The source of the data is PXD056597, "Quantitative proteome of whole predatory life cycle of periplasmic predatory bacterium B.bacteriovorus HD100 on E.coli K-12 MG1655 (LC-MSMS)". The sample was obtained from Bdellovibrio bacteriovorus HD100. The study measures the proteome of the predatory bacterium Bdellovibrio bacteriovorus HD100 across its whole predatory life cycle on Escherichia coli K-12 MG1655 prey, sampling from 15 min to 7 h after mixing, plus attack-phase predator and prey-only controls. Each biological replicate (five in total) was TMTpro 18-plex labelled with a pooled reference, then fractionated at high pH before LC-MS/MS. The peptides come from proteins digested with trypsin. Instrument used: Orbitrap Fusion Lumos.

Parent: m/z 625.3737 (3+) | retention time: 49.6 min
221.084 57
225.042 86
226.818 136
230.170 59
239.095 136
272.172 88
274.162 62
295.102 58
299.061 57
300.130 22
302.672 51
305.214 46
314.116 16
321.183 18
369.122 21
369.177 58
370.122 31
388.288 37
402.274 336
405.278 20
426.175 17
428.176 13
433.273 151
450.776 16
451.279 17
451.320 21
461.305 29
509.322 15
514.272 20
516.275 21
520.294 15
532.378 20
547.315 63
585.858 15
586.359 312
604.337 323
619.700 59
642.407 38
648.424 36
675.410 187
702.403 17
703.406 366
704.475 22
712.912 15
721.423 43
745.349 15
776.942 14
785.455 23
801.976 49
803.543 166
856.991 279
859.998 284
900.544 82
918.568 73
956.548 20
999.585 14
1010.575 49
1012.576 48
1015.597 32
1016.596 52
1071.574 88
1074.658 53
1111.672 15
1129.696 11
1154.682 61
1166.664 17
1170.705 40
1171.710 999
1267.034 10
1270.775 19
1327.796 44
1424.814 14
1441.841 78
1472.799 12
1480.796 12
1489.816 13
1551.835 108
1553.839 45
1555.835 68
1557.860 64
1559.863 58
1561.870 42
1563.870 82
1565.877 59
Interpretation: (+304.21)-QNGVPGVDVK(+304.21)PR (confidence 0.99)
Mods: a TMTpro tag on the N-terminus and a TMTpro tag on K10
Calculated monoisotopic mass: 1873.1031 Da
Mass error: -2.0 ppm
Explained intensity: 60%
Bonds covered: 10 of 11
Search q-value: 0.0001
Organism: Bdellovibrio bacteriovorus
Precursor neutral mass: 1873.099 Da
Order taken from the database: P11-R12
Interpreted peaks: 272.172 (y2); 305.214 (whole tag); 369.177 (PGVD internal); 402.274 (y4^2); 405.278 (a1); 433.273 (b1); 451.279 (y5-NH3^2); 509.322 (y6^2); 532.378 (VK(+304.21) internal); 547.315 (b2); 586.359 (y8^2); 604.337 (b3); 619.700 (p-NH3^3); 675.410 (a4); 703.406 (b4); 704.475 (y3); 712.912 (y11-NH3^2); 721.423 (y11^2); 801.976 (b10^2); 803.543 (y4); 900.544 (PGVDVK(+304.21) internal); 918.568 (y5); 956.548 (b7); 1071.574 (b8); 1074.658 (y7); 1154.682 (y8-NH3); 1171.710 (y8); 1270.775 (y9); 1327.796 (y10); 1424.814 (y11-NH3); 1441.841 (y11)